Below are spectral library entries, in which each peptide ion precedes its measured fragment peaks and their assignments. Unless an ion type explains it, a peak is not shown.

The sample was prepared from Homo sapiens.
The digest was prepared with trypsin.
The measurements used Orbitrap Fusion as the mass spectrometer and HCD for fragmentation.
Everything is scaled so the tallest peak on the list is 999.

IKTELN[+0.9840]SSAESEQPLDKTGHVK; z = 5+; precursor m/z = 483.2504
129.10|539 = y1-H2O
130.09|92 = y1-NH3
131.08|171 = internal-SA-CO
147.11|235 = y1
157.06|45 = internal-SS-H2O
159.08|84 = internal-SA
173.09|54 = internal-AE-CO
175.07|60 = internal-SS
183.15|239 = internal-PL-CO
189.09|84 = internal-ES-CO
199.07|143 = internal-ES-H2O
201.09|56 = internal-AE
211.15|58 = internal-PL
217.08|175 = internal-ES
231.10|65 = internal-TE
240.10|87 = internal-EQ-H2O
242.19|91 = b2
246.18|107 = y2
258.11|80 = internal-EQ
270.11|47 = internal-SAE-H2O
288.12|66 = internal-SAE
326.17|55 = internal-PLD
332.19|120 = y9+++
345.14|71 = internal-SEQ
440.26|47 = y4
449.26|94 = y8++
472.28|92 = b4
497.79|999 = y9++
541.31|85 = y5
552.81|216 = y10-H2O++
553.31|361 = y10-NH3++
585.36|99 = b5
617.33|67 = y11-H2O++
626.34|46 = y11++
669.40|104 = y6
669.86|251 = y12++
725.37|94 = y13-H2O++
734.38|75 = y13++
784.43|278 = y7
856.44|73 = b8-H2O
874.45|86 = b8
897.51|117 = y8
945.49|88 = b9
994.57|253 = y9
1074.53|67 = b10
Match confidence: good

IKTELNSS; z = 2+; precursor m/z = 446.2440
175.07|614 = y2-H2O
193.08|999 = y2
242.19|419 = b2
289.11|201 = y3-H2O
290.10|203 = y3-NH3
307.12|78 = y3
315.17|108 = internal-LNS
325.22|58 = b3-H2O
326.17|55 = internal-TEL-H2O
341.69|85 = b6-NH3++
343.23|82 = b3
344.18|257 = internal-TEL
359.19|64 = internal-KTE
402.20|104 = y4-H2O
403.18|118 = y4-NH3
420.21|58 = y4
444.28|78 = a4
454.27|89 = b4-H2O
458.23|139 = internal-TELN
472.28|290 = b4
557.37|76 = a5
567.35|69 = b5-H2O
585.36|210 = b5
632.29|63 = y6-H2O
633.27|86 = y6-NH3
682.38|116 = b6-NH3
699.41|238 = b6
760.38|99 = y7-H2O
761.37|467 = y7-NH3
778.39|346 = y7
786.44|83 = b7
Match confidence: firm

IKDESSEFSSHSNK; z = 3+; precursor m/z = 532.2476
120.08|368 = imm F
129.10|999 = y1-H2O
147.11|87 = y1
242.19|47 = b2
244.13|39 = y2-NH3
261.16|38 = y2
312.13|46 = internal-SSH
314.10|47 = internal-DES-H2O
330.16|44 = y6++
332.11|46 = internal-DES
348.19|108 = y3
403.69|45 = y7++
485.25|48 = y4
494.55|90 = y13+++
547.24|41 = b10-NH3++
555.25|56 = y10++
572.28|88 = y5
619.77|42 = y11++
659.31|208 = y6
677.28|73 = y12++
741.33|123 = y13++
806.38|117 = y7
935.42|70 = y8
1022.45|64 = y9
1023.46|67 = b9
1091.48|41 = y10-H2O
1109.49|82 = y10
Match confidence: firm

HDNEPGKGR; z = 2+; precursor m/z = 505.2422
175.12|110 = y1
232.14|66 = y2
235.08|51 = b2-H2O
253.09|726 = b2
283.18|64 = internal-PGK
349.13|129 = b3-H2O
360.23|29 = y3
367.14|90 = b3
417.26|73 = y4
436.71|64 = y8++
468.18|78 = a4
496.18|241 = b4
496.24|176 = precursor-H2O++
496.74|253 = precursor-NH3++
497.28|78 = y5-NH3
514.31|789 = y5
625.34|47 = y6-H2O
643.35|166 = y6
740.37|113 = y7-NH3
757.39|761 = y7
835.38|44 = b8
854.41|46 = y8-H2O
855.40|120 = y8-NH3
872.42|999 = y8
Match confidence: firm